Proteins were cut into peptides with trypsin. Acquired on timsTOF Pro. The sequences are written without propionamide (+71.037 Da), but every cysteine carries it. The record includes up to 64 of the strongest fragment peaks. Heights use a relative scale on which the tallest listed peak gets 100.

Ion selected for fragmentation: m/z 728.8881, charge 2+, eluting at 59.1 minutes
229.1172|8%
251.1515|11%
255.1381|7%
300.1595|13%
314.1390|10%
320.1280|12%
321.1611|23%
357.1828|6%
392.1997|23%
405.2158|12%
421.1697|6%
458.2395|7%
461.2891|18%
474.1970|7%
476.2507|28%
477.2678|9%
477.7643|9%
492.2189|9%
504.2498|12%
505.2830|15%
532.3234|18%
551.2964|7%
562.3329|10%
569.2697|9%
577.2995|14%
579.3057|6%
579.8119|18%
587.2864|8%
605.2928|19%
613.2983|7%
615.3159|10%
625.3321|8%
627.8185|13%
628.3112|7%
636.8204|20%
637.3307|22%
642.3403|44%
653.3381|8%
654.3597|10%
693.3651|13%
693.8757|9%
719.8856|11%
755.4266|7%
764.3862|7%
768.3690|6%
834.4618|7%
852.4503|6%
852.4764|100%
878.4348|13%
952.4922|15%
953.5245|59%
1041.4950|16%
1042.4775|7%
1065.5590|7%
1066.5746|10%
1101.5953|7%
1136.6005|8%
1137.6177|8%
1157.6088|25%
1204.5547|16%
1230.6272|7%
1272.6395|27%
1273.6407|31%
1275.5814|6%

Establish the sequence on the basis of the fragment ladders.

The precursor at m/z 728.8881 with charge 2+ has a neutral mass of 1455.762 Da.

y ladder, starting at 19.018 for water plus a proton, read from the C-terminus:
y2 321.1611: +302.1433 = possibly C(+71.04) + K
y3 392.1997: +71.0386 = A
y4 505.2830: +113.0833 = L/I
y5 642.3403: +137.0573 = H
y6 755.4266: +113.0863 = L/I
y7 852.4764: +97.0498 = P
y8 953.5245: +101.0481 = T
y10 1157.6088: +204.0843 = possibly F + G
y11 1272.6395: +115.0307 = a mass that would fit D
Beyond the last y ion, up to the whole peptide (MH+): 184.13 = possibly A + L/I

b series, N-terminal end first, starting from the mass of a proton (1.007):
b? 300.1595: +299.1522 = possibly L/I + W
b? 357.1828: +57.0233 = G
b? 504.2498: +147.0670 = F
b? 605.2928: +101.0430 = T
b? 952.4922: +347.1994 = a gap (residues unknown)
b? 1065.5590: +113.0668 = L/I
b? 1136.6005: +71.0415 = A
From the last b ion to the whole peptide (MH+ - H2O): 302.16 = possibly C(+71.04) + K

Result: <184.13><115.0307>GFTPLHLA<302.1433>, incomplete where a mass is shown. L is written for L/I.

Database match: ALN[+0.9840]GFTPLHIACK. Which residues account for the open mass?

184.13: AL, 184.121 by calculation
115.0307: N[+0.9840], 115.027 by calculation
302.1433: C[+71.0371]K, 302.141 by calculation
Total: 1455.754 Da calculated, 1455.762 Da from the precursor.

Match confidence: 99%
Annotation: 321.1611 = y2 +CK, 392.1997 = y3 +A, 505.2830 = y4 +I, 642.3403 = y5 +H, 755.4266 = y6 +L, 852.4764 = y7 +P, 953.5245 = y8 +T, 477.2678 = y8 2+, 1157.6088 = y10 +GF, 579.3057 = y10 2+, 1272.6395 = y11 +N[+0.9840], 636.8204 = y11 2+, 693.3651 = y12 2+ +L, 300.1595 = b3 +ALN[+0.9840], 357.1828 = b4 +G, 504.2498 = b5 +F, 605.2928 = b6 +T, 952.4922 = b9 +PLH, 1065.5590 = b10 +I, 1136.6005 = b11 +A, 627.8185 = y11-H2O 2+, 628.3112 = y11-NH3 2+, 587.2864 = b6-H2O, 476.2507 = a5, 577.2995 = a6, 719.8856 = precursor-H2O 2+, 229.1172 = LN[+0.9840] internal, 251.1515 = LH internal, 421.1697 = N[+0.9840]GFT internal, 461.2891 = PLHI internal, 532.3234 = PLHIA internal, 1273.6407 = y11 M+1